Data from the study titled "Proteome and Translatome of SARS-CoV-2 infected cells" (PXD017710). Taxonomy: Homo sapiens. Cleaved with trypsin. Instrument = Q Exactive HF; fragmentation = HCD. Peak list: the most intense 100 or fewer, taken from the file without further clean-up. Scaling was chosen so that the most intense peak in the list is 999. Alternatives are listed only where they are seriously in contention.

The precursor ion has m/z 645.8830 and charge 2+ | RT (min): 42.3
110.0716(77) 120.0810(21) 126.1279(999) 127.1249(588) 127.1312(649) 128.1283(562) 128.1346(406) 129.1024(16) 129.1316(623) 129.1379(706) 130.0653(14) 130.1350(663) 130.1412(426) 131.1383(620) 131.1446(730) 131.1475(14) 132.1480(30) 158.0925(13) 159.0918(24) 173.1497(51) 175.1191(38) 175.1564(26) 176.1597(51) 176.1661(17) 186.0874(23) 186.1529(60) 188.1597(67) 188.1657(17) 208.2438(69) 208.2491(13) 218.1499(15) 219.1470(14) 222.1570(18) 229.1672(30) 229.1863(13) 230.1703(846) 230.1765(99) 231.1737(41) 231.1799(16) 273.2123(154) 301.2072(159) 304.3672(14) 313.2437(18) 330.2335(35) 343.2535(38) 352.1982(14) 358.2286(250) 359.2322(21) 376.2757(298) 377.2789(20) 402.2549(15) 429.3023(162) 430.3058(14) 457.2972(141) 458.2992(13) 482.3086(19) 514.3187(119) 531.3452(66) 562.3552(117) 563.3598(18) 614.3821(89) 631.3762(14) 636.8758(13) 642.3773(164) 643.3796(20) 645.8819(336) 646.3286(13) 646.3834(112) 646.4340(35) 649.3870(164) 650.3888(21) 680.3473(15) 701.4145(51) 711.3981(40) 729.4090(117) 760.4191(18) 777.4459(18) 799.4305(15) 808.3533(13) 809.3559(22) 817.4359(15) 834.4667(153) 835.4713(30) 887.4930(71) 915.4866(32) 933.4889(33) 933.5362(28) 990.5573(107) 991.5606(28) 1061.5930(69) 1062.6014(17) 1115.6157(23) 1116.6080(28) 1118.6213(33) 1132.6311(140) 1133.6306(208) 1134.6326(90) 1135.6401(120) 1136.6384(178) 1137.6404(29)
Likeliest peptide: (tmt)-AGVGQSWK(tmt)
P(correct): 99%
Mods: a TMT 6/10/11-plex tag on the N-terminus and a TMT 6/10/11-plex tag on K8
Formula: C53[13C]8H97N13[15N]2O15
Calculated monoisotopic mass: 1289.7498 Da
Explained intensity: 85%
Bonds covered: 7 of 7
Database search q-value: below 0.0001
Protein: Tissue factor (F3, P13726)
Organism: Homo sapiens
Precursor neutral mass: 1289.751 Da
Matched peaks:
126.1279 → reporter ion
127.1249 → reporter ion
127.1312 → reporter ion
128.1283 → reporter ion
128.1346 → reporter ion
129.1316 → reporter ion
129.1379 → reporter ion
130.1350 → reporter ion
130.1412 → reporter ion
131.1383 → reporter ion
131.1446 → reporter ion
131.1475 → reporter ion
132.1480 → reporter ion M+1
158.0925 → int GQ-CO
159.0918 → immonium W
186.0874 → int GQ
230.1703 → intact tag
231.1737 → intact tag M+1
273.2123 → a1
301.2072 → b1
330.2335 → a2
358.2286 → b2
359.2322 → b2 M+1
376.2757 → y1
377.2789 → y1 M+1
429.3023 → a3
430.3058 → a3 M+1
457.2972 → b3
458.2992 → b3 M+1
514.3187 → b4
562.3552 → y2
563.3598 → y2 M+1
614.3821 → a5
631.3762 → y3-H2O
636.8758 → prec-H2O^2+
642.3773 → b5
643.3796 → b5 M+1
645.8819 → prec^2+
646.3834 → prec^2+ M+1
649.3870 → y3
650.3888 → y3 M+1
701.4145 → a6
711.3981 → b6-H2O
729.4090 → b6
760.4191 → y4-NH3
777.4459 → y4
817.4359 → y5-NH3
834.4667 → y5
835.4713 → y5 M+1
887.4930 → a7
915.4866 → b7
933.5362 → y6
990.5573 → y7
991.5606 → y7 M+1